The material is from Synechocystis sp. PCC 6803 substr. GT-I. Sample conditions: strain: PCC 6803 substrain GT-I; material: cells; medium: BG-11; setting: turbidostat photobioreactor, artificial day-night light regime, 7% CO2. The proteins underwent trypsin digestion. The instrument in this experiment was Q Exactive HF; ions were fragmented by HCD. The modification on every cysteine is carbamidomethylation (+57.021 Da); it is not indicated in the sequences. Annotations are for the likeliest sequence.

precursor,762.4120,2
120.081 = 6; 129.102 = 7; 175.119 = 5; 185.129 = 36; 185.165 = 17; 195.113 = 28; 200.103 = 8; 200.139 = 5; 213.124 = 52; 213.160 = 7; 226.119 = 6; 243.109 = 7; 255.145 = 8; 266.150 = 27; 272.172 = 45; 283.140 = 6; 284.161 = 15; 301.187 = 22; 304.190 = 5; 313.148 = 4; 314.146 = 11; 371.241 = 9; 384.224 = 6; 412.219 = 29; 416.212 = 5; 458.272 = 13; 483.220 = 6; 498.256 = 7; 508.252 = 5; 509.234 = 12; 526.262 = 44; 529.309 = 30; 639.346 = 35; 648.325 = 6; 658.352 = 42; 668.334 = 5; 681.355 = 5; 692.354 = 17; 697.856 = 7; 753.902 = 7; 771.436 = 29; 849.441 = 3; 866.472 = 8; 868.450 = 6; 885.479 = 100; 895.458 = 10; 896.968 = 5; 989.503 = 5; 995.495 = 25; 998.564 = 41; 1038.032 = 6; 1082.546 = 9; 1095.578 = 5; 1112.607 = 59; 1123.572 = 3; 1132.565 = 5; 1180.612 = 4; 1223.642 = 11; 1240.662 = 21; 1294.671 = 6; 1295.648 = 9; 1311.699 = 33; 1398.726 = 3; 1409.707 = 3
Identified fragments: {"y1": 175.119, "y2": 272.172, "y3": 371.241, "y4": 458.272, "y5": 529.309, "y6": 658.352, "y7": 771.436, "y8": 885.479, "y9": 998.564, "y10": 1112.607, "y11": 1240.662, "y12": 1311.699, "y13": 1398.726, "b2": 213.124, "b3": 284.161, "b4": 412.219, "b5": 526.262, "b6": 639.346, "b8": 866.472, "y2-NH3": 255.145, "y8-NH3": 868.450, "y10-NH3": 1095.578, "y11-NH3": 1223.642, "y12-NH3": 1294.671, "b2-H2O": 195.113, "b3-H2O": 266.150, "b5-H2O": 508.252, "b5-NH3": 509.234, "b8-NH3": 849.441, "a2": 185.129, "a4": 384.224, "p-NH3 2+": 753.902, "internal AQ": 200.103, "internal QN": 243.109, "internal AQN": 314.146}
Proposed peptide: (+26.02)-VSAQNINIEASVPR (prob. 0.85); or other (prob. 0.15)
PTMs: an acetaldehyde adduct on the N-terminus
Monoisotopic mass: 1522.8104 Da
Mass error: -0.6 ppm
Matched intensity: 78%
Bond coverage: 13 of 13
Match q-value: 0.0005
Protein: Phycobilisome rod-core linker polypeptide CpcG (cpcG, P73093)
Organism: Synechocystis sp.
Neutral mass: 1522.809 Da
Residues the ladder does not order: none